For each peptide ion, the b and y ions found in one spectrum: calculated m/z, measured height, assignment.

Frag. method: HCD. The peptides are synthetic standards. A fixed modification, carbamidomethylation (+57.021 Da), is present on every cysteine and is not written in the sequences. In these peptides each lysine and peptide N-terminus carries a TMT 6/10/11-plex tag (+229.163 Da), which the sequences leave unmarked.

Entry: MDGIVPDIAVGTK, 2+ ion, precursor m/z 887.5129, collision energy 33
* 361.211 -> 20 b1,
* 376.276 -> 50 y1,
* 476.238 -> 70 b2,
* 477.323 -> 15 y2,
* 533.259 -> 45 b3,
* 534.345 -> 65 y3,
* 633.413 -> 35 y4,
* 646.343 -> 100 b4,
* 704.450 -> 25 y5,
* 745.412 -> 95 b5,
* 817.534 -> 40 y6,
* 957.491 -> 20 b7,
* 1029.614 -> 65 y8,
* 1128.683 -> 15 y9,
* 1141.612 -> 10 b9,
* 1298.788 -> 10 y11

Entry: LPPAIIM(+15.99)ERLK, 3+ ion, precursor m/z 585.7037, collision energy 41
* 323.234 -> 13 y3^2,
* 343.254 -> 100 b1,
* 376.276 -> 29 y1,
* 387.755 -> 8 y4^2,
* 440.307 -> 6 b2,
* 489.360 -> 23 y2,
* 574.357 -> 2 y7^2,
* 608.397 -> 37 b4,
* 609.876 -> 4 y8^2,
* 645.461 -> 4 y3,
* 658.402 -> 12 y9^2,
* 706.928 -> 25 y10^2,
* 721.481 -> 29 b5,
* 774.503 -> 4 y4,
* 834.565 -> 6 b6,
* 1315.797 -> 2 y9

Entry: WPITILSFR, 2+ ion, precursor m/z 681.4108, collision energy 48
* 175.119 -> 100 y1,
* 322.187 -> 23 y2,
* 409.219 -> 20 y3,
* 416.250 -> 97 b1,
* 513.302 -> 9 b2,
* 522.303 -> 19 y4,
* 626.386 -> 26 b3,
* 635.388 -> 11 y5,
* 727.434 -> 40 b4,
* 736.435 -> 18 y6,
* 840.518 -> 8 b5,
* 849.519 -> 8 y7,
* 946.572 -> 46 y8,
* 953.602 -> 2 b6

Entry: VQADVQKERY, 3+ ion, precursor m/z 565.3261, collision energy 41
* 182.081 -> 4 y1,
* 329.239 -> 29 b1,
* 338.182 -> 17 y2,
* 412.745 -> 1 y4^2,
* 457.297 -> 33 b2,
* 467.225 -> 5 y3,
* 476.774 -> 2 y5^2,
* 526.309 -> 50 y6^2,
* 528.334 -> 18 b3,
* 583.822 -> 3 y7^2,
* 614.377 -> 10 b7^2,
* 619.341 -> 4 y8^2,
* 643.361 -> 100 b4,
* 678.898 -> 13 b8^2,
* 683.370 -> 14 y9^2,
* 742.430 -> 11 b5,
* 824.483 -> 3 y4,
* 870.488 -> 7 b6,
* 952.541 -> 3 y5,
* 1051.610 -> 5 y6,
* 1166.637 -> 4 y7,
* 1237.674 -> 5 y8,
* 1365.732 -> 6 y9

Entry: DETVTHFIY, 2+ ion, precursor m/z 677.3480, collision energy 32
* 295.165 -> 2 y2,
* 345.197 -> 2 b1,
* 456.735 -> 100 b6^2,
* 474.240 -> 2 b2,
* 530.269 -> 54 b7^2,
* 575.287 -> 7 b3,
* 579.293 -> 3 y4,
* 586.811 -> 13 b8^2,
* 674.356 -> 22 b4,
* 775.404 -> 79 b5,
* 912.462 -> 13 b6,
* 1059.531 -> 1 b7

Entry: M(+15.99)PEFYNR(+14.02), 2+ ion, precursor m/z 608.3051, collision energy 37
* 189.135 -> 56 y1,
* 303.178 -> 5 y2,
* 377.206 -> 32 b1,
* 420.206 -> 6 y6^2,
* 466.241 -> 4 y3,
* 474.258 -> 1 b2,
* 603.301 -> 9 b3,
* 613.309 -> 32 y4,
* 742.352 -> 6 y5,
* 750.369 -> 9 b4,
* 839.405 -> 100 y6,
* 913.433 -> 4 b5,
* 1027.476 -> 2 b6

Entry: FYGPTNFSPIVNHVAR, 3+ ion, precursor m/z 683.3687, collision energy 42
* 175.119 -> 27 y1,
* 241.645 -> 2 y4^2,
* 246.156 -> 9 y2,
* 298.667 -> 2 y5^2,
* 345.224 -> 5 y3,
* 348.201 -> 2 y6^2,
* 377.239 -> 36 b1,
* 404.743 -> 1 y7^2,
* 453.269 -> 4 y8^2,
* 482.283 -> 11 y4,
* 540.302 -> 38 b2,
* 596.326 -> 23 y5,
* 597.323 -> 100 b3,
* 694.376 -> 3 b4,
* 695.395 -> 29 y6,
* 726.391 -> 1 y13^2,
* 795.424 -> 19 b5,
* 808.479 -> 14 y7,
* 905.532 -> 60 y8,
* 909.467 -> 38 b6,
* 937.494 -> 1 b15^2,
* 992.564 -> 14 y9,
* 1056.535 -> 3 b7,
* 1139.632 -> 3 y10,
* 1143.567 -> 3 b8

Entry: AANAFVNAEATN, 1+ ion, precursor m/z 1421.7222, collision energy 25
* 301.207 -> 8 b1,
* 372.244 -> 12 b2,
* 486.287 -> 16 b3,
* 557.324 -> 35 b4,
* 619.268 -> 2 y6,
* 704.393 -> 69 b5,
* 718.337 -> 2 y7,
* 803.461 -> 100 b6,
* 865.405 -> 2 y8,
* 917.504 -> 48 b7,
* 988.541 -> 52 b8,
* 1117.584 -> 76 b9,
* 1121.522 -> 2 y11,
* 1188.621 -> 53 b10,
* 1289.669 -> 43 b11

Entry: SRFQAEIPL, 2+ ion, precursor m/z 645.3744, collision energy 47
* 132.102 -> 1 y1,
* 229.155 -> 100 y2,
* 317.202 -> 6 b1,
* 374.719 -> 20 b4^2,
* 410.237 -> 12 b5^2,
* 473.303 -> 12 b2,
* 474.759 -> 30 b6^2,
* 542.318 -> 1 y5,
* 620.372 -> 16 b3,
* 748.430 -> 7 b4,
* 819.467 -> 10 b5,
* 948.510 -> 22 b6

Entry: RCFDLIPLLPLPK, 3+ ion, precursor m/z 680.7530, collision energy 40
* 237.168 -> 6 y2^2,
* 376.276 -> 12 y1,
* 386.271 -> 3 b1,
* 404.702 -> 56 b4^2,
* 461.244 -> 17 b5^2,
* 473.328 -> 100 y2,
* 517.786 -> 20 b6^2,
* 566.313 -> 17 b7^2,
* 586.413 -> 7 y3,
* 622.855 -> 6 b8^2,
* 683.465 -> 24 y4,
* 796.549 -> 3 y5,
* 808.397 -> 24 b4,
* 921.481 -> 16 b5,
* 1034.565 -> 13 b6,
* 1244.702 -> 5 b8,
* 1357.786 -> 1 b9